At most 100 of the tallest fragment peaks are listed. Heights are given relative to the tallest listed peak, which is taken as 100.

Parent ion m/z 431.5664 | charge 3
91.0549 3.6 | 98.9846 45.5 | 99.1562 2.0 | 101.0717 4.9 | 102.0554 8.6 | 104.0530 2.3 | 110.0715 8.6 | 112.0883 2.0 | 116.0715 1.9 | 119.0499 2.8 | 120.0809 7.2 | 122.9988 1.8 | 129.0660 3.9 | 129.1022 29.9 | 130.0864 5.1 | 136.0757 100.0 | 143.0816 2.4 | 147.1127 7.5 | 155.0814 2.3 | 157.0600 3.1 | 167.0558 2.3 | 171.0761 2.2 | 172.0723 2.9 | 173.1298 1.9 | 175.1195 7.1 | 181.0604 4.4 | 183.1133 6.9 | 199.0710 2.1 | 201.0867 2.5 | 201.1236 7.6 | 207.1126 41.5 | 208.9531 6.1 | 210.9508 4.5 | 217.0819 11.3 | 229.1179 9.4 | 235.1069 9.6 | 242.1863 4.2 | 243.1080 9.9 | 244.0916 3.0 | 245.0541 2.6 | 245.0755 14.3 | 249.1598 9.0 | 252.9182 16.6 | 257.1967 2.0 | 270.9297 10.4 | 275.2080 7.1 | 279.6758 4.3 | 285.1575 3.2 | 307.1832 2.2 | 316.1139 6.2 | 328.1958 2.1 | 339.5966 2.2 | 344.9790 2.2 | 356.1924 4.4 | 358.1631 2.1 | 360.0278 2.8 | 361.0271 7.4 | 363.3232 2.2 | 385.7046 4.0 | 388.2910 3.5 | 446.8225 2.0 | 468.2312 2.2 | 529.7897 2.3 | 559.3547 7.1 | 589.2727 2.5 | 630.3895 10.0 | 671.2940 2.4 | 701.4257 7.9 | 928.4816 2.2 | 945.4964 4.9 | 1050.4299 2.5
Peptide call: AYLDEAAGNLKK, 99%
Formula: C57H93N15O19; Monoisotopic mass: 1291.6772 Da; Mass error: +0.1 ppm; Cleavages seen: 8 of 11; Source protein: Collagen alpha-1(II) chain (Col2a1, P05539); Protein positions: 1330-1341; Measured neutral mass: 1291.677 Da; Peptide ends: one end was not made by the enzyme; Order taken from the database: A1-Y2, D4-E5, G8-N9
Annotated peaks: 102.06: imm. E, 129.10: y1-H2O, 130.09: y1-NH3, 136.08: imm. Y, 147.11: y1, 207.11: a2, 235.11: b2, 243.11: int. AGN, 257.20: y2-H2O, 275.21: y2, 307.18: y6-NH3++, 316.11: int. DEA, 356.19: int. AGNL, 388.29: y3, 529.79: y10++, 559.35: y5, 630.39: y6, 701.43: y7, 928.48: y9-NH3, 945.50: y9

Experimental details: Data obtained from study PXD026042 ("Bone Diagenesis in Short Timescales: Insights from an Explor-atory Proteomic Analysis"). Sample organism: Rattus rattus. Conditions of this sample: material: limb bone; extract: acid-insoluble guanidine hydrochloride extract. Digestion protease: trypsin. What were the spectra measured on? Q Exactive HF.